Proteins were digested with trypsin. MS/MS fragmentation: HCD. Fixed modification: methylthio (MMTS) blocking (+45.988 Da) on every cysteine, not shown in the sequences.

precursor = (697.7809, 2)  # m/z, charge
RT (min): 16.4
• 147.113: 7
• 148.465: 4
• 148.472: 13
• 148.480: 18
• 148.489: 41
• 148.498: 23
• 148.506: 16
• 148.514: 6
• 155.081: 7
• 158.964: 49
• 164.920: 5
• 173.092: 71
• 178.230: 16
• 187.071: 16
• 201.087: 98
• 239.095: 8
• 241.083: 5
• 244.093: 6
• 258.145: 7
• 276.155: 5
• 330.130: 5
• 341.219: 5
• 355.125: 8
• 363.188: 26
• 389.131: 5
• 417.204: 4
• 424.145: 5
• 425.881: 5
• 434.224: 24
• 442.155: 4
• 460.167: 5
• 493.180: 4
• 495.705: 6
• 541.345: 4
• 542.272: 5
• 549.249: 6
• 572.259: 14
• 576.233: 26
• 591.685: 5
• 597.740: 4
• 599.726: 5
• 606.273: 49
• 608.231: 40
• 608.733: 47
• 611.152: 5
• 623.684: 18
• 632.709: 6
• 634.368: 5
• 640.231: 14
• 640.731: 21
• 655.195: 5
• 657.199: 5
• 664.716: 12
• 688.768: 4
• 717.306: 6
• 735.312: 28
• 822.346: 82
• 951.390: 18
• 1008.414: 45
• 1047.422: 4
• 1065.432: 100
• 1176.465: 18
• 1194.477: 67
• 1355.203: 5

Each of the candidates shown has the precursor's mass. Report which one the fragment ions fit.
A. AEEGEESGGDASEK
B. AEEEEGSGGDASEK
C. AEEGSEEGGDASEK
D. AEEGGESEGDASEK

AEEGGESEGDASEK, candidate D.

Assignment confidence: 99%
Interpreted peaks: 147.113 [y1] | 276.155 [y2] | 363.188 [y3] | 434.224 [y4] | 549.249 [y5] | 606.273 [y6] | 735.312 [y7] | 822.346 [y8] | 951.390 [y9] | 1008.414 [y10] | 1065.432 [y11] | 1194.477 [y12] | 597.740 [y12²⁺] | 201.087 [b2] | 330.130 [b3] | 258.145 [y2-H2O] | 717.306 [y7-H2O] | 495.705 [y10-H2O²⁺] | 1047.422 [y11-H2O] | 1176.465 [y12-H2O] | 173.092 [a2] | 187.071 [int. EG] | 244.093 [int. EGG] | 389.131 [int. SEGD]